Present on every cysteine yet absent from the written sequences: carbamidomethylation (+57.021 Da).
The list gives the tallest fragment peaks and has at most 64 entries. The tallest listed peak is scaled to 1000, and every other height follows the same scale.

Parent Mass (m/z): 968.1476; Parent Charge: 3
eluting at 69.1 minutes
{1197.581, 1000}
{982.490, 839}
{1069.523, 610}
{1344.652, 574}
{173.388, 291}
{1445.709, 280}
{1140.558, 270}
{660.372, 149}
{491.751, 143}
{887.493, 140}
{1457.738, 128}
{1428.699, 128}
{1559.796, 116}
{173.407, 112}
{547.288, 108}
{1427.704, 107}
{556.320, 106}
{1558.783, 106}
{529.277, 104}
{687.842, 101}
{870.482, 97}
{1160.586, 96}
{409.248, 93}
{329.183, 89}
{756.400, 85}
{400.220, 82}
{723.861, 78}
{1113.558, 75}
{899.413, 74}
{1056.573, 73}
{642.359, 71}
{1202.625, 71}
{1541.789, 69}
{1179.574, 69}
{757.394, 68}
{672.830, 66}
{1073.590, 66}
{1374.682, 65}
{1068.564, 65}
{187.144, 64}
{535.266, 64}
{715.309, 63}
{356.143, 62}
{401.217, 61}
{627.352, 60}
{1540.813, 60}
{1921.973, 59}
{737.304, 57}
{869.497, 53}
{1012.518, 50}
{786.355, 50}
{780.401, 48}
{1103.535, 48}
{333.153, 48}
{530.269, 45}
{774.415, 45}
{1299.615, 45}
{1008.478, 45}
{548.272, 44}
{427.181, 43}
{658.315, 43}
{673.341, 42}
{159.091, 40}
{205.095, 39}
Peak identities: {"409.248": "y3 +YVK", "556.320": "y4 +F", "627.352": "y5 +A", "756.400": "y6 +E", "982.490": "y8 +PE", "491.751": "y8++", "1069.523": "y9 +S", "535.266": "y9++", "1140.558": "y10 +A", "1197.581": "y11 +G", "1344.652": "y12 +F", "672.830": "y12++", "1457.738": "y13 +L", "1008.478": "y18++", "329.183": "b3 +TLN", "400.220": "b4 +A", "547.288": "b5 +F", "660.372": "b6 +L", "774.415": "b8 +GG", "887.493": "b9 +L", "1073.590": "b10 +W", "1202.625": "b11 +Q(deam)", "1374.682": "b13 +DG", "1445.709": "b14 +A", "1558.783": "b15 +L", "1179.574": "y11-H2O", "529.277": "b5-H2O", "530.269": "b5-NH3", "642.359": "b6-H2O", "757.394": "b8-NH3", "869.497": "b9-H2O", "870.482": "b9-NH3", "1427.704": "b14-H2O", "1428.699": "b14-NH3", "187.144": "a2", "427.181": "internal PEEA", "159.091": "immonium W", "1559.796": "b15 M+1"}
Peptide call: TLNAFLGGLWQ(deam)DGALFGASPEEAFYVK
Est. probability: 98%
Error: -0.5 ppm
Bond coverage: 19 of 26
Source protein: Phage tail sheath protein (FEAC_28460, A0A0D8FR14)
Position in protein: 452-478
Protein's organism: Ferrimicrobium acidiphilum
Order taken from the database: T1-N3, D12-G13, P20-E21, Y25-K27

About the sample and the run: Sample species: Ferrimicrobium acidiphilum DSM 19497. Recorded for this sample: run type: fraction series; strain: DSM 19497; material: cells; fraction: basic reverse phase fraction 01. Peptides were generated by digestion with trypsin. Precursors were fragmented using HCD; instrument: Orbitrap Fusion.